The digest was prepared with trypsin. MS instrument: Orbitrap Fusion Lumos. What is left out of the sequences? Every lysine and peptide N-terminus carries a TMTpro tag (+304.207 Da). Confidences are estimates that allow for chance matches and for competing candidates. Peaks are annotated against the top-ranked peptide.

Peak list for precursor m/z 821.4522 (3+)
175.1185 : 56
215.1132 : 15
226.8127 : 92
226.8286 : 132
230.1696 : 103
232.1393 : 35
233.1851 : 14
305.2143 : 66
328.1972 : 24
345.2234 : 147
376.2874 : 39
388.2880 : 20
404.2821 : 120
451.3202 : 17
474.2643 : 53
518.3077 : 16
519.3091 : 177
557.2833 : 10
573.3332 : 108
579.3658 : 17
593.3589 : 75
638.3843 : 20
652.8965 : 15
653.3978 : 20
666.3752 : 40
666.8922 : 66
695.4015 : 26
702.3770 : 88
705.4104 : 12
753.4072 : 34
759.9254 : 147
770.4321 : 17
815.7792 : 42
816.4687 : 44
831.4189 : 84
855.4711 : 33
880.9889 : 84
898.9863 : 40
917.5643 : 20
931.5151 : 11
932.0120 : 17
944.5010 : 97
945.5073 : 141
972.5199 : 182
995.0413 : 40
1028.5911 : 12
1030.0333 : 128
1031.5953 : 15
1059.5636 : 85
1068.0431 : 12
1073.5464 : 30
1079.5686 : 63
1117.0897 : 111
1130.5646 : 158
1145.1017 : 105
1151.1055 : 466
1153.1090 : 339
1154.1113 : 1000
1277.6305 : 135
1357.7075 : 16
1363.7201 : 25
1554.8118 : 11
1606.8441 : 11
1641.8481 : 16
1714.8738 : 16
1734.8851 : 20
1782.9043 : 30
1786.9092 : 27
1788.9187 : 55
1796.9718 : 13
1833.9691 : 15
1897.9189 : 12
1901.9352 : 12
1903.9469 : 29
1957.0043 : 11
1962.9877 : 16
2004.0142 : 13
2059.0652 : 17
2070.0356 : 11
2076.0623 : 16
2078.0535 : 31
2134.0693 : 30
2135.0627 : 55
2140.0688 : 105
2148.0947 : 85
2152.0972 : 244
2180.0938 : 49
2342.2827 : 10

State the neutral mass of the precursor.
2461.335 Da = 3 × (m/z − 1.00728).

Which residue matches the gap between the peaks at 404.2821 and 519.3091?
That is a gap of 115.0270, so it matches aspartate (D) (residue mass 115.0269).

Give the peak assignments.
175.1185	y(1) +R
232.1393	y(2) +G
345.2234	y(3) +L
474.2643	y(4) +E
573.3332	y(5) +V
702.3770	y(6) +E
831.4189	y(7) +E
944.5010	y(8) +I
1073.5464	y(9) +E
1130.5646	y(10) +G
1277.6305	y(11) +F
855.4711	y(12)^2+ +K
1796.9718	y(13) +S
898.9863	y(13)^2+
972.5199	y(14)^2+ +F
2059.0652	y(15) +D
1030.0333	y(15)^2+
404.2821	b(1) +V
519.3091	b(2) +D
666.3752	b(3) +F
753.4072	b(4) +S
593.3589	b(5)^2+ +K
666.8922	b(6)^2+ +F
695.4015	b(7)^2+ +G
759.9254	b(8)^2+ +E
816.4687	b(9)^2+ +I
880.9889	b(10)^2+ +E
945.5073	b(11)^2+ +E
995.0413	b(12)^2+ +V
1059.5636	b(13)^2+ +E
215.1132	y(2)-NH3
328.1972	y(3)-NH3
376.2874	a(1)
638.3843	a(3)
815.7792	p-NH3^3+
305.2143	tag ion

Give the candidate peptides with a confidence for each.
#1 VDFSKFGEIEEVELGR, confident, 99%